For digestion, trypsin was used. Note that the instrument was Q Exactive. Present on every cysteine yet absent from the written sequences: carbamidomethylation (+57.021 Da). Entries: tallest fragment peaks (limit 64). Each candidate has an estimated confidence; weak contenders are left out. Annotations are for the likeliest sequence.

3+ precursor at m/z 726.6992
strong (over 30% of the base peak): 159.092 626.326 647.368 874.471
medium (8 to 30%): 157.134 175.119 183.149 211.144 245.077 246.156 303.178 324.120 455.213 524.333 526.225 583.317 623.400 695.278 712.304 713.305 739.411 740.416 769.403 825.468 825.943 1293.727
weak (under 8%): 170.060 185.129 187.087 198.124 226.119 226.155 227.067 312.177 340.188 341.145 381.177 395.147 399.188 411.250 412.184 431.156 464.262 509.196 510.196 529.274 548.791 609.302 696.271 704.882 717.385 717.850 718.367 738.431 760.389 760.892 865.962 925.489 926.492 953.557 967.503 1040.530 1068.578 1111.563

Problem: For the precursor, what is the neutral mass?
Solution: Neutral mass: 2177.076 Da; formula: (m/z − 1.00728) × 3.

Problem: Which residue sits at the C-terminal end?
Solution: R = arginine.

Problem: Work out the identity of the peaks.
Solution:
  159.092 immonium W
  175.119 y1
  183.149 internal PL-CO
  211.144 internal PL
  226.155 internal PK
  227.067 b2-H2O
  245.077 b2
  312.177 y2
  340.188 internal PLE
  411.250 y3
  431.156 b3
  455.213 internal PLED
  510.196 b4-H2O
  524.333 y4
  583.317 y15^3
  623.400 y5
  647.368 y11^2
  704.882 y12^2
  738.431 y6
  760.389 y13-H2O^2
  760.892 y13-NH3^2
  769.403 y13^2
  825.468 y7
  825.943 y14^2
  865.962 y15-NH3^2
  874.471 y15^2
  953.557 y8
  967.503 y16^2
  1068.578 y9
  1293.727 y11

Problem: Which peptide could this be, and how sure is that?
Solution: EDWPLEDPKDKSDVLVHR, 0.99